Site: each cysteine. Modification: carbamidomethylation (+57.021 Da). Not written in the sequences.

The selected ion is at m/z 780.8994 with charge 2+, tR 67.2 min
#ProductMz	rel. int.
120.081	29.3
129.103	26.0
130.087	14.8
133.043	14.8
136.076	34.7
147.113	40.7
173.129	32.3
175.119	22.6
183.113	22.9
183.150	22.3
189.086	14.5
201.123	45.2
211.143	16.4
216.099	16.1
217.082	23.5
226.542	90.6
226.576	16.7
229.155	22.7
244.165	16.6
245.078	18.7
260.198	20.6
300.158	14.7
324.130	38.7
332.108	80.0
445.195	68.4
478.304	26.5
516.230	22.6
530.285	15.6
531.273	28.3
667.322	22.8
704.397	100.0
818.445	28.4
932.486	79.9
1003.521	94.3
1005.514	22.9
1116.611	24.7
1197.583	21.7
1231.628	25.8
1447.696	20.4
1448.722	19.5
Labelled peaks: 147.11 [y1 +K], 260.20 [y2 +L], 478.30 [y4 +FA], 704.40 [y6 +PE], 818.45 [y7 +N], 932.49 [y8 +N], 1003.52 [y9 +A], 1116.61 [y10 +L], 1231.63 [y11 +D], 1447.70 [y13 +SE], 201.12 [b2 +IS], 445.20 [b4 +ED], 129.10 [y1-H2O], 130.09 [y1-NH3], 183.11 [b2-H2O], 173.13 [a2], 189.09 [internal-SE-CO], 217.08 [internal-SE], 245.08 [internal-ED], 300.16 [internal-DLA], 332.11 [internal-SED], 120.08 [immonium F]
Best hit: ISEDLANNPEFALK (almost certain, 99%)
Chemical formula: C69H109N17O24 | Monoisotopic mass: 1559.7831 Da | Error: +0.7 ppm | Backbone bonds with an ion: 11 of 13 | Neutral mass: 1559.784 Da | Specificity: one end was not made by the enzyme | Stretches of unproven order: P9-E10, F11-A12

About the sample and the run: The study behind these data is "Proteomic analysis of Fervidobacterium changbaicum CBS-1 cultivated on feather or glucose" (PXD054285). Organism(s): Fervidobacterium changbaicum. The sample was digested using trypsin. MS/MS acquired on Orbitrap Exploris 480.